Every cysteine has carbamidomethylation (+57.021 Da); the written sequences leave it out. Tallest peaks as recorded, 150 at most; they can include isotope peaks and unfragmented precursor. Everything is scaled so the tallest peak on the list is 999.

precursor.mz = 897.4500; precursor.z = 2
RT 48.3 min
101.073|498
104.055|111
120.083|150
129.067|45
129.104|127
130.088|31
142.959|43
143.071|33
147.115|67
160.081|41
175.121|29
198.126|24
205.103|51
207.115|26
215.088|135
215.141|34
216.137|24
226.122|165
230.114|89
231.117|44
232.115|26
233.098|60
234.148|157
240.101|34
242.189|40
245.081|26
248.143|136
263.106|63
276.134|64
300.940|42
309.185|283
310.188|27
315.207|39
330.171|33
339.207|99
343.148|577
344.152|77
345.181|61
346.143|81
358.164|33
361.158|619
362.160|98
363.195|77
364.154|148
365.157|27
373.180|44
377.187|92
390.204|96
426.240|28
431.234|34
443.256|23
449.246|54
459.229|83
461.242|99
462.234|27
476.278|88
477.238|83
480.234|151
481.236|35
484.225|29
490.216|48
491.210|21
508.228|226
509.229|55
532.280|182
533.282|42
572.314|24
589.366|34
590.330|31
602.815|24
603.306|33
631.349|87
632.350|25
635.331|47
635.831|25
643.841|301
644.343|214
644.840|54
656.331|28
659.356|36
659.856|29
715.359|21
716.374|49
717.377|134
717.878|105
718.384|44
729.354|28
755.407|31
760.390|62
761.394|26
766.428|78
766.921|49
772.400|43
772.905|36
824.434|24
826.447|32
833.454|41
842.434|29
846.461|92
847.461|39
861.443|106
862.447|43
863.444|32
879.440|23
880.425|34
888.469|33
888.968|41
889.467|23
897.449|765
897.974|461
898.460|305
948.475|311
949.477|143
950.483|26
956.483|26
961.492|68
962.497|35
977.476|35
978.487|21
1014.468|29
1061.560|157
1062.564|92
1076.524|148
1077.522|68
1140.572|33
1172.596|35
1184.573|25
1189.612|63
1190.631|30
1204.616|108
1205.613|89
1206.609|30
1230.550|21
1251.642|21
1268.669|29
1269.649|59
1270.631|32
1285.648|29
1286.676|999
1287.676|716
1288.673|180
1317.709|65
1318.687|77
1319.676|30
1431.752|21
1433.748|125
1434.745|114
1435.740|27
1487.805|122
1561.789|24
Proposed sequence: MTQFPQLSTEVAANEK
P(correct): 0.99
Other possibilities: none in contention
Mods: none
Molecular formula: C77H124N20O27S
Error: +10.5 ppm
Cleavages seen: 13 of 15
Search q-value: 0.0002
Species: Carnobacterium maltaromaticum
Stretches of unproven order: M1-T2, N14-E15
Matched peaks:
m/z 147.115: y_1
m/z 390.204: y_3
m/z 461.242: y_4
m/z 532.280: y_5
m/z 631.349: y_6
m/z 760.390: y_7
m/z 861.443: y_8
m/z 948.475: y_9
m/z 1061.560: y_10
m/z 1189.612: y_11
m/z 1286.676: y_12
m/z 643.841: y_12++
m/z 1433.748: y_13
m/z 717.377: y_13++
m/z 233.098: b_2
m/z 361.158: b_3
m/z 508.228: b_4
m/z 129.104: y_1-H2O
m/z 130.088: y_1-NH3
m/z 373.180: y_3-NH3
m/z 1172.596: y_11-NH3
m/z 1268.669: y_12-H2O
m/z 1269.649: y_12-NH3
m/z 635.331: y_12-NH3++
m/z 772.400: y_14-H2O++
m/z 215.088: b_2-H2O
m/z 343.148: b_3-H2O
m/z 490.216: b_4-H2O
m/z 205.103: a_2
m/z 480.234: a_4
m/z 897.449: parent++
m/z 198.126: int PQ-CO
m/z 226.122: int PQ
m/z 230.114: int TQ
m/z 330.171: int TEV
m/z 339.207: int PQL
m/z 377.187: int TQF
m/z 426.240: int PQLS
m/z 656.331: int PQLSTE
m/z 101.073: immonium Q
m/z 104.055: immonium M
m/z 120.083: immonium F
m/z 344.152: b_3-H2O isotope
m/z 362.160: b_3 isotope
m/z 481.236: a_4 isotope
m/z 509.229: b_4 isotope
m/z 533.282: y_5 isotope
m/z 632.350: y_6 isotope
m/z 635.831: y_12-NH3++ isotope
m/z 644.343: y_12++ isotope
m/z 644.840: y_12++ 2nd isotope
m/z 717.878: y_13++ isotope
m/z 718.384: y_13++ 2nd isotope
m/z 761.394: y_7 isotope
m/z 772.905: y_14-H2O++ isotope
m/z 862.447: y_8 isotope
m/z 863.444: y_8 2nd isotope
m/z 949.477: y_9 isotope
m/z 950.483: y_9 2nd isotope
m/z 1062.564: y_10 isotope
m/z 1287.676: y_12 isotope
m/z 1288.673: y_12 2nd isotope
m/z 1434.745: y_13 isotope
m/z 1435.740: y_13 2nd isotope

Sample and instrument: Conditions of this sample: material: bacterial cells; medium: meat simulation medium; time: exponential growth phase. Protease: trypsin. Run on Q Exactive HF-X, fragmented with HCD.